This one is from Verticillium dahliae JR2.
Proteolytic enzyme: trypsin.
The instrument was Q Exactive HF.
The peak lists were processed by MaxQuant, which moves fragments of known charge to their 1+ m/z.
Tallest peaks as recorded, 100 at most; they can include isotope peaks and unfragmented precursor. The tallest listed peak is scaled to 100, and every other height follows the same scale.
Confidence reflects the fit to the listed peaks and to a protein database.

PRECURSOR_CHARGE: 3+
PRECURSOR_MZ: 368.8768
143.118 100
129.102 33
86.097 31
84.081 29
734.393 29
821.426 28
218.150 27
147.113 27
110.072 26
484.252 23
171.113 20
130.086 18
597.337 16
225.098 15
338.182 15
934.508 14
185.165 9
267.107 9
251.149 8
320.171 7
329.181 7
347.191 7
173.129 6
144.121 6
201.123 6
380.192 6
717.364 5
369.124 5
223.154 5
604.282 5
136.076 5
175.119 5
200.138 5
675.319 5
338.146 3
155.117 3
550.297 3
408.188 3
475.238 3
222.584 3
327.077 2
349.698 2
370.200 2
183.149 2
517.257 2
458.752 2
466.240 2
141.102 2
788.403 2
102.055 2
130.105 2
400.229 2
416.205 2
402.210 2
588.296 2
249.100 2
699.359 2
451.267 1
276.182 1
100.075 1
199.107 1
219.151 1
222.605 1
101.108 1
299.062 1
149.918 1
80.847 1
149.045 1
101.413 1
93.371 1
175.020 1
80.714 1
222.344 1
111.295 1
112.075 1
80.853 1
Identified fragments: 147.11 [y1], 218.15 [y2], 347.19 [y3], 484.25 [y4], 597.34 [y5], 734.39 [y6], 821.43 [y7], 934.51 [y8], 171.11 [b2], 129.10 [y1-18], 130.09 [y1-17], 200.14 [y2-18], 201.12 [y2-17], 329.18 [y3-18], 466.24 [y4-18], 717.36 [y6-17], 402.21 [y7-18^2], 458.75 [y8-18^2], 143.12 [a2], 223.15 [internal HI-28], 225.10 [internal SH], 249.10 [internal HE-18], 251.15 [internal HI], 267.11 [internal HE], 320.17 [internal LSH-18], 338.15 [internal HEA], 338.18 [internal LSH], 380.19 [internal IHE], 451.27 [internal LSHI], 475.24 [internal SHIH], 84.08 [immonium K-17], 86.10 [immonium L/I], 101.11 [immonium K], 102.06 [immonium E], 110.07 [immonium H], 130.11 [y1-18 M+1], 144.12 [a2 M+1], 219.15 [y2 M+1]
Potential peptides:
1. AVLSHIHEAK - 0.99
PTMs: none
Backbone bonds with an ion: 8 of 9
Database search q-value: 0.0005